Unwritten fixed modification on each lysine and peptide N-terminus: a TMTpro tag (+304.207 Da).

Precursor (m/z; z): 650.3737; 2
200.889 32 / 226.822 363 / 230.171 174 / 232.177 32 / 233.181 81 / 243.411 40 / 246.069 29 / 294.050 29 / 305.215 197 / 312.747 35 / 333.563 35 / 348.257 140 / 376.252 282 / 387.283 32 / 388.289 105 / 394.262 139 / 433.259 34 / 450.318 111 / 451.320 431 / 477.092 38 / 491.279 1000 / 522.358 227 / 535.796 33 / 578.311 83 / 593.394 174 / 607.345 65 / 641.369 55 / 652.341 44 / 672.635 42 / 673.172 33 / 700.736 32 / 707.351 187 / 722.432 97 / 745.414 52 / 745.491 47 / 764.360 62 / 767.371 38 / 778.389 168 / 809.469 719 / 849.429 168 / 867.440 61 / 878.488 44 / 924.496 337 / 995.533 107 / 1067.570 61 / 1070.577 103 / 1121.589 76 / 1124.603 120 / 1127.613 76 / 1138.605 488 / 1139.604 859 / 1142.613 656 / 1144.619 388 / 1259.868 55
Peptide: AN(+0.98)SEAAK [0.99]
Precursor error: +0.1 ppm
Intensity explained: 47%
Cleavages seen: 6 of 6
Protein's organism: Bdellovibrio bacteriovorus
Observed mass: 1298.733 Da
Labelled peaks: 451.320 y(1), 522.358 y(2), 593.394 y(3), 722.432 y(4), 809.469 y(5), 924.496 y(6), 376.252 b(1), 491.279 b(2), 578.311 b(3), 707.351 b(4), 778.389 b(5), 849.429 b(6), 348.257 a(1), 641.369 precursor-H2O 2+, 305.215 whole tag

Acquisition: Protein digestion was performed with trypsin. MS used: Orbitrap Fusion Lumos.